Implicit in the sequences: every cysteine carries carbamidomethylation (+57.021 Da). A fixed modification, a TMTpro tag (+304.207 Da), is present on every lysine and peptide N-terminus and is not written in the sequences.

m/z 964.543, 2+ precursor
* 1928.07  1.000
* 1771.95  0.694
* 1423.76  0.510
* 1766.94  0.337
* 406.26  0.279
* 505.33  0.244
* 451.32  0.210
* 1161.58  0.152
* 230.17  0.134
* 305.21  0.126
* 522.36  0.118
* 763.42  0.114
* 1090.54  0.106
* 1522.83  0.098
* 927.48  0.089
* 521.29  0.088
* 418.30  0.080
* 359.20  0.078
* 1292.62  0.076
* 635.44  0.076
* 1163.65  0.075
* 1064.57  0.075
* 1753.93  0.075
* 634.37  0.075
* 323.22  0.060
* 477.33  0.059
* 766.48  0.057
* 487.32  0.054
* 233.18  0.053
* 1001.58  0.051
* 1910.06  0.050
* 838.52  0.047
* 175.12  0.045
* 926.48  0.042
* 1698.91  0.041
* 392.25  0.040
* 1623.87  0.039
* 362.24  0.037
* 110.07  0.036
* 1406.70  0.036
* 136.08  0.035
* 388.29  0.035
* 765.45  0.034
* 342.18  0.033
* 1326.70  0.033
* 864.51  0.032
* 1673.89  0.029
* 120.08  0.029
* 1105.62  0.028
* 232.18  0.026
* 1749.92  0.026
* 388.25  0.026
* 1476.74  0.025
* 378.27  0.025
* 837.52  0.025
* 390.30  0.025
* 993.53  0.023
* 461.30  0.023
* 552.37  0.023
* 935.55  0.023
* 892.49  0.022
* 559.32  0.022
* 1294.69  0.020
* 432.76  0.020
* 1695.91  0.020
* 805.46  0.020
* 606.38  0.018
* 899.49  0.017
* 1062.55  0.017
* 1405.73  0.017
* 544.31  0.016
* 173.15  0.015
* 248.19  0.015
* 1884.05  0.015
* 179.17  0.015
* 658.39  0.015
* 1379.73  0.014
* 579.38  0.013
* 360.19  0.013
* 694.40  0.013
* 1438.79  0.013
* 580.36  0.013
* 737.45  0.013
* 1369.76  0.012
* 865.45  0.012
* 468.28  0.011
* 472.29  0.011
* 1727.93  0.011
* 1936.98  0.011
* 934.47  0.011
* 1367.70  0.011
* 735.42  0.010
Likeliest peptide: TVPYVATSFVSIPSR
Probability correct: 99%
Modified residues: only the fixed ones
Molecular formula: C83[13C]7H143N19[15N]2O25
Theoretical neutral mass: 1927.0740 Da
Bonds covered: 13 of 14
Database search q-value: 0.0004
Organism: Python bivittatus
Observed mass: 1927.071 Da
Fragment assignments:
1928.07 p
1423.76 y13
406.26 b1
505.33 b2
305.21 cleaved tag
1522.83 y14
359.20 y3
1163.65 y11
1064.57 y10
477.33 a2
487.32 b2-H2O
175.12 y1
136.08 imm. Y
765.45 b4
342.18 y3-NH3
1326.70 y12
864.51 b5
120.08 imm. F
1105.62 b8-H2O
378.27 a1
993.53 y9
935.55 b6
892.49 y8
559.32 y5
805.46 y7
658.39 y6
360.19 VPY internal
1438.79 b11-H2O
737.45 a4
1369.76 b10
472.29 y4

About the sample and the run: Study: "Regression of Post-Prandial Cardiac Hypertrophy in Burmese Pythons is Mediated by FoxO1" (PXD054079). Sample species: Python bivittatus. Sample conditions: material: heart ventricle tissue; mixed: pooled feeding timepoints (TMT multiplex). The protein sample was treated with trypsin for digestion. Note that the instrument was Q Exactive HF-X. Processing: isotope clusters collapsed and converted to charge 1; other peaks left as measured.